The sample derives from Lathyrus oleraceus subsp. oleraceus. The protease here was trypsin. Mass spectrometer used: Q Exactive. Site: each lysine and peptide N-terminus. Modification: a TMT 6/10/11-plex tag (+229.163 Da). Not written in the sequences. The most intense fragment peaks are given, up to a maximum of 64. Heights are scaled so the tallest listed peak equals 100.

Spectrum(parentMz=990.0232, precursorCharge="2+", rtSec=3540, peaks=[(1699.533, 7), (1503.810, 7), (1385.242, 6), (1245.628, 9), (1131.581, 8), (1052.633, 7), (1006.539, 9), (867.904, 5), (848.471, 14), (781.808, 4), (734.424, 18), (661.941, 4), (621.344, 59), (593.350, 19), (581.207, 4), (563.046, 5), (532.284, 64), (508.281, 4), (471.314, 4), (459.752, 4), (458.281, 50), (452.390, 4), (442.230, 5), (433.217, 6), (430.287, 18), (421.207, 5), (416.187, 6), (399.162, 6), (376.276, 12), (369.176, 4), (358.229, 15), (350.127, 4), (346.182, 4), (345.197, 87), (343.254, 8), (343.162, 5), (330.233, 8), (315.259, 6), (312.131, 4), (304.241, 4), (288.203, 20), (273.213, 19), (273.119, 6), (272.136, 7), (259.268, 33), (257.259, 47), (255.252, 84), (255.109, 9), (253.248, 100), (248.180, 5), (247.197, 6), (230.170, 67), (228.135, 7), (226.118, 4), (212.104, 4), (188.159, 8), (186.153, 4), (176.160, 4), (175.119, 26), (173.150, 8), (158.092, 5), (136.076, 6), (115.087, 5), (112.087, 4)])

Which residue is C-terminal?
Residue: arginine (R).

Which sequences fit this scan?
DLYINSAVQVDVSGNR, probability 0.99

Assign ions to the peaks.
[(345.197, "b(1)"), (230.170, "tag ion"), (532.284, "y(5)"), (621.344, "b(3)"), (458.281, "b(2)"), (175.119, "y(1)"), (593.350, "a(3)"), (734.424, "b(4)"), (430.287, "a(2)"), (848.471, "b(5)"), (1006.539, "b(7)"), (1245.628, "y(12)"), (255.109, "internal NSA-18"), (1131.581, "y(11)"), (272.136, "y(2)-17"), (228.135, "internal IN"), (433.217, "y(4)"), (136.076, "immonium Y"), (273.119, "internal NSA"), (416.187, "y(4)-17"), (158.092, "y(1)-17"), (343.162, "internal QVD"), (442.230, "internal VQVD"), (112.087, "immonium R-17"), (346.182, "y(3)")]